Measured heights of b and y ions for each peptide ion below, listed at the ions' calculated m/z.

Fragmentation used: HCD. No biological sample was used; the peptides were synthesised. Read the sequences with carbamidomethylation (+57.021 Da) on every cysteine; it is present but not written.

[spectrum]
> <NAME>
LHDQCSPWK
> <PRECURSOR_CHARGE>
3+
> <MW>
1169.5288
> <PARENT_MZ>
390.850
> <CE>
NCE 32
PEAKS
430.245, int 1.000 y3
251.150, int 0.817 b2
333.192, int 0.691 y2
366.177, int 0.462 b3
494.236, int 0.398 b4
517.277, int 0.278 y4
247.622, int 0.278 b4^2+
147.113, int 0.246 y1
215.626, int 0.198 y3^2+
654.266, int 0.079 b5
677.308, int 0.033 y5
327.637, int 0.028 b5^2+
259.142, int 0.020 y4^2+
529.230, int 0.013 y8^2+
741.298, int 0.012 b6
339.157, int 0.006 y5^2+
183.592, int 0.005 b3^2+

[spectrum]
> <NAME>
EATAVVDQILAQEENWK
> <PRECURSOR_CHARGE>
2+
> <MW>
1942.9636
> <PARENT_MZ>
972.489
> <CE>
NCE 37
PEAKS
373.172, int 1.000 b4
302.135, int 0.972 b3
447.235, int 0.926 y3
904.416, int 0.831 y7
333.192, int 0.774 y2
201.087, int 0.684 b2
472.240, int 0.672 b5
576.278, int 0.652 y4
705.320, int 0.651 y5
1017.500, int 0.622 y8
833.379, int 0.353 y6
147.113, int 0.255 y1
1373.670, int 0.197 y11
1130.584, int 0.167 y9
1472.738, int 0.156 y12
686.336, int 0.096 b7
927.478, int 0.078 b9
1258.643, int 0.074 y10
814.394, int 0.064 b8
1571.806, int 0.031 y13

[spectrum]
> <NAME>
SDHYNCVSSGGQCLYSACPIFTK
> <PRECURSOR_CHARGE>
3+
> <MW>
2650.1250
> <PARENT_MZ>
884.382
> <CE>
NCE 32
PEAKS
1086.529, int 1.000 y9
923.466, int 0.981 y8
605.366, int 0.823 y5
876.331, int 0.477 b7
395.229, int 0.427 y3
836.433, int 0.422 y7
765.396, int 0.362 y6
777.262, int 0.355 b6
1199.613, int 0.290 y10
248.160, int 0.246 y2
617.231, int 0.229 b5
963.362, int 0.209 b8
1292.496, int 0.203 b12
340.125, int 0.183 b3
1164.438, int 0.177 b11
503.188, int 0.169 b4
726.767, int 0.165 b13^2+
1359.644, int 0.146 y11
147.113, int 0.119 y1
1050.395, int 0.102 b9
482.185, int 0.101 b8^2+
1107.416, int 0.082 b10
582.722, int 0.081 b11^2+
508.313, int 0.073 y4
646.752, int 0.053 b12^2+
1452.527, int 0.051 b13

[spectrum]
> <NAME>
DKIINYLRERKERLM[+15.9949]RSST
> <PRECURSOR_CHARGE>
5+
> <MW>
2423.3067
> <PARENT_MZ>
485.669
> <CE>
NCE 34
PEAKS
244.129, int 1.000 b2
120.066, int 0.546 y1
357.213, int 0.474 b3
652.346, int 0.307 y15^3+
427.235, int 0.247 y10^3+
690.041, int 0.237 y16^3+
470.249, int 0.210 y11^3+
614.332, int 0.071 y14^3+
522.283, int 0.068 y12^3+
433.729, int 0.059 y7^2+
573.319, int 0.058 b9^2+
559.977, int 0.045 y13^3+
572.329, int 0.044 b13^3+
207.098, int 0.042 y2
508.798, int 0.035 b8^2+
434.582, int 0.031 b10^3+
355.679, int 0.017 y6^2+
292.674, int 0.014 b5^2+

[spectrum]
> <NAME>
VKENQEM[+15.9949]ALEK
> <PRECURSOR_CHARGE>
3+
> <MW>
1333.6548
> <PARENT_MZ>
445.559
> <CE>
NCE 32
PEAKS
460.277, int 1.000 y4
147.113, int 0.864 y1
607.312, int 0.787 y5
276.155, int 0.769 y2
389.239, int 0.522 y3
618.300, int 0.482 y10^2+
228.171, int 0.281 b2
736.355, int 0.264 y6
357.213, int 0.174 b3
599.315, int 0.156 b5
471.256, int 0.142 b4
728.357, int 0.137 b6
438.200, int 0.075 b7^2+
300.161, int 0.075 b5^2+
236.132, int 0.062 b4^2+
304.160, int 0.061 y5^2+
864.413, int 0.060 y7
978.456, int 0.054 y8
1107.499, int 0.053 y9
364.682, int 0.051 b6^2+
946.430, int 0.041 b8
875.393, int 0.034 b7
432.710, int 0.019 y7^2+

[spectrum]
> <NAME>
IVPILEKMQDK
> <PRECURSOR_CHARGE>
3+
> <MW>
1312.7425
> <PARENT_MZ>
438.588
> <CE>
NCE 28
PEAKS
551.302, int 1.000 y9^2+
891.460, int 0.572 y7
213.160, int 0.201 b2
446.234, int 0.149 y7^2+
147.113, int 0.145 y1
502.776, int 0.133 y8^2+
649.334, int 0.121 y5
521.239, int 0.105 y4
1004.544, int 0.103 y8
600.836, int 0.059 y10^2+
390.198, int 0.047 y3
262.140, int 0.032 y2
261.123, int 0.011 y4^2+

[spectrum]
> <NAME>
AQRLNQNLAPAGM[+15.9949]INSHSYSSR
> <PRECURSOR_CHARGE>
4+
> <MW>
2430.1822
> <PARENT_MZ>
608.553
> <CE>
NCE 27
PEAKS
711.825, int 1.000 y13^2+
474.886, int 0.299 y13^3+
747.344, int 0.180 y14^2+
413.220, int 0.145 b7^2+
469.762, int 0.131 b8^2+
599.278, int 0.126 y5
1009.554, int 0.110 b9
825.433, int 0.104 b7
627.780, int 0.094 y11^2+
663.299, int 0.084 y12^2+
505.281, int 0.065 b9^2+
937.412, int 0.048 y8
711.390, int 0.044 b6
498.565, int 0.041 y14^3+
356.198, int 0.031 b6^2+
356.204, int 0.031 b3
583.331, int 0.027 b5
736.337, int 0.027 y6
823.369, int 0.026 y7
804.917, int 0.024 b15^2+
469.210, int 0.020 y8^2+
1050.496, int 0.019 y9
512.246, int 0.018 y4
349.183, int 0.016 y3
469.288, int 0.011 b4
200.103, int 0.010 b2
787.389, int 0.009 y21^3+
1254.553, int 0.008 y11
175.119, int 0.007 y1

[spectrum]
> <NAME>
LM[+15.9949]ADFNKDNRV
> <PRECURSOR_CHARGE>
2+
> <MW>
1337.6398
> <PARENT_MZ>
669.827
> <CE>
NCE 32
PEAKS
1078.528, int 1.000 y9
388.230, int 0.697 y3
892.464, int 0.498 y7
1007.490, int 0.419 y8
261.127, int 0.340 b2
613.285, int 0.297 y10^2+
745.395, int 0.291 y6
539.767, int 0.278 y9^2+
503.257, int 0.234 y4
631.352, int 0.221 y5
504.249, int 0.132 y8^2+
332.164, int 0.110 b3
951.424, int 0.101 b8
447.191, int 0.083 b4
446.735, int 0.069 y7^2+
373.201, int 0.035 y6^2+

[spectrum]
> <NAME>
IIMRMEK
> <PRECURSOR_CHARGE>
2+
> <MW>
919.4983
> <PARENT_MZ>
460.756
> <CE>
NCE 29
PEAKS
694.337, int 1.000 y5
807.422, int 0.525 y6
774.400, int 0.174 b6
404.214, int 0.165 y6^2+
147.113, int 0.162 y1
227.175, int 0.133 b2
514.317, int 0.033 b4
645.357, int 0.033 b5
407.196, int 0.021 y3
347.672, int 0.019 y5^2+

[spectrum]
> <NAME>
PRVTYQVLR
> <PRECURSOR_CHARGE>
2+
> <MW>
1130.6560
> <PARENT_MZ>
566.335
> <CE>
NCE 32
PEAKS
175.119, int 1.000 y1
878.509, int 0.730 y7
844.468, int 0.470 b7
957.552, int 0.385 b8
745.399, int 0.377 b6
779.441, int 0.363 y6
254.161, int 0.360 b2
373.203, int 0.211 b6^2+
517.809, int 0.177 y8^2+
678.393, int 0.151 y5
617.341, int 0.091 b5
288.203, int 0.075 y2
422.737, int 0.070 b7^2+
515.330, int 0.046 y4
454.277, int 0.046 b4
387.271, int 0.037 y3

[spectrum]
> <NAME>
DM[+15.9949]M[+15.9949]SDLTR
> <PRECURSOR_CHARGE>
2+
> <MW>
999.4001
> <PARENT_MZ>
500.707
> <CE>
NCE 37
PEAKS
591.310, int 1.000 y5
389.251, int 0.683 y3
504.278, int 0.412 y4
738.345, int 0.357 y6
263.070, int 0.350 b2
175.119, int 0.337 y1
276.167, int 0.293 y2
369.676, int 0.055 y6^2+
410.105, int 0.042 b3
443.194, int 0.022 y7^2+
497.137, int 0.012 b4
612.164, int 0.008 b5

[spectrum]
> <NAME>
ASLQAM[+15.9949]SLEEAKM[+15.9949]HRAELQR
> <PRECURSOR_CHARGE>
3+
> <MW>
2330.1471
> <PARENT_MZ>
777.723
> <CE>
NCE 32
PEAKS
966.475, int 1.000 y16^2+
857.439, int 0.773 y14^2+
757.381, int 0.493 y12^2+
930.956, int 0.411 y15^2+
692.859, int 0.341 y11^2+
813.923, int 0.328 y13^2+
1030.504, int 0.280 y17^2+
628.338, int 0.214 y10^2+
175.119, int 0.168 y1
400.219, int 0.136 b4
471.256, int 0.129 b5
159.076, int 0.092 b2

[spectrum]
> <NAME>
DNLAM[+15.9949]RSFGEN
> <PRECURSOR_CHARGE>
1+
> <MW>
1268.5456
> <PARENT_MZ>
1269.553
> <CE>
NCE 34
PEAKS
343.161, int 1.000 b3
414.198, int 0.955 b4
709.326, int 0.713 y6
230.077, int 0.708 b2
1154.526, int 0.707 y10
1137.499, int 0.576 b10
553.225, int 0.316 y5
717.335, int 0.295 b6
466.193, int 0.192 y4
319.125, int 0.170 y3
804.367, int 0.152 b7
561.234, int 0.130 b5

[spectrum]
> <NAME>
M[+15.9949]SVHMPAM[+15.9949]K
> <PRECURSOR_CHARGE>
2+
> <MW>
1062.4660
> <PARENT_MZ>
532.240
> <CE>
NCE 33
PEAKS
462.238, int 1.000 y4
602.242, int 0.534 b5
593.279, int 0.525 y5
730.337, int 0.525 y6
147.113, int 0.471 y1
770.332, int 0.457 b7
471.202, int 0.450 b4
334.143, int 0.439 b3
235.075, int 0.352 b2
365.672, int 0.314 y6^2+
294.148, int 0.273 y2
415.207, int 0.126 y7^2+
916.438, int 0.107 y8
365.185, int 0.098 y3
385.670, int 0.093 b7^2+
829.406, int 0.093 y7
917.368, int 0.084 b8
458.723, int 0.069 y8^2+